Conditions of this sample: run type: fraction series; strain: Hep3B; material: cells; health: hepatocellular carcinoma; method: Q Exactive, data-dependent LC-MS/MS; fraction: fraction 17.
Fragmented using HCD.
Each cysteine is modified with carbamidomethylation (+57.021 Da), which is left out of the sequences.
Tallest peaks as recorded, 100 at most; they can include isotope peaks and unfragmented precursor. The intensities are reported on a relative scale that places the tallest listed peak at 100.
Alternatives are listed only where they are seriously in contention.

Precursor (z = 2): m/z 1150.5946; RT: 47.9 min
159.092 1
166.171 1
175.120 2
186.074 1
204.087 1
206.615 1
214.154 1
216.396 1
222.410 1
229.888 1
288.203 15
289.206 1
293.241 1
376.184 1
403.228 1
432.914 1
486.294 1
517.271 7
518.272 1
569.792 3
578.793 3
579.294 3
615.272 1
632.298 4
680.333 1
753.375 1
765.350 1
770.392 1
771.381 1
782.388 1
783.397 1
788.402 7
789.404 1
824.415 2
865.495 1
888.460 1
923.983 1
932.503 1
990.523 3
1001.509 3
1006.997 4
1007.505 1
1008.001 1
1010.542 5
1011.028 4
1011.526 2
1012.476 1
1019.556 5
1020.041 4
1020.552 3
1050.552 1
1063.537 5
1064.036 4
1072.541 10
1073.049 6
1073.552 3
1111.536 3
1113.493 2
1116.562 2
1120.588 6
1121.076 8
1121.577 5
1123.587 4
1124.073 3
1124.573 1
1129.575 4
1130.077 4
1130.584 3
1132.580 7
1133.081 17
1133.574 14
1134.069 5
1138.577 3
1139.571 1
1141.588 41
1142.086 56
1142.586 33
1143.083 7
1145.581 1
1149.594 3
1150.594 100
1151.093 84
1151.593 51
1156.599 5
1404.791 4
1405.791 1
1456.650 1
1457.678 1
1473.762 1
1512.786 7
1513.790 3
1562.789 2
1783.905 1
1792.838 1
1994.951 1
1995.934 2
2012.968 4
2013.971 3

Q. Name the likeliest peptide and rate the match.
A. FDLLWLIQDRPDRDNDLR
Confidence in the match: 0.99

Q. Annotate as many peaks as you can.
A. 1150.594 = p++; 1151.093 = p++ M+1; 1142.086 = p-H2O++ M+1; 1151.593 = p++ M+2; 1141.588 = p-H2O++; 1142.586 = p-H2O++ M+2; 288.203 = y2+; 1143.083 = p-H2O++ M+3; 788.402 = y6+; 1512.786 = b12+; 517.271 = y4+; 1019.556 = y16++; 1156.599 = y9+; 1063.537 = b17++; 1010.542 = y16-H2O++; 1011.028 = y16-NH3++; 632.298 = y5+; 1064.036 = b17++ M+1; 2012.968 = b16+; 1006.997 = b16++; 578.793 = y9++; 1513.790 = b12+ M+1; 2013.971 = b16+ M+1; 569.792 = y9-H2O++; 1138.577 = y9-H2O+; 579.294 = y9++ M+1; 175.120 = y1+; 1011.526 = y16-NH3++ M+1; 770.392 = y6-H2O+; 1007.505 = b16++ M+1; 1139.571 = y9-H2O+ M+1; 1994.951 = b16-H2O+; 1783.905 = b14+; 771.381 = y6-NH3+; 289.206 = y2+ M+1; 1008.001 = b16++ M+2; 518.272 = y4+ M+1; 403.228 = y3+; 789.404 = y6+ M+1; 615.272 = y5-NH3+; 376.184 = b3+; 159.092 = W immonium

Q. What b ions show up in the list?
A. b3, b12, b14, b16 and b17.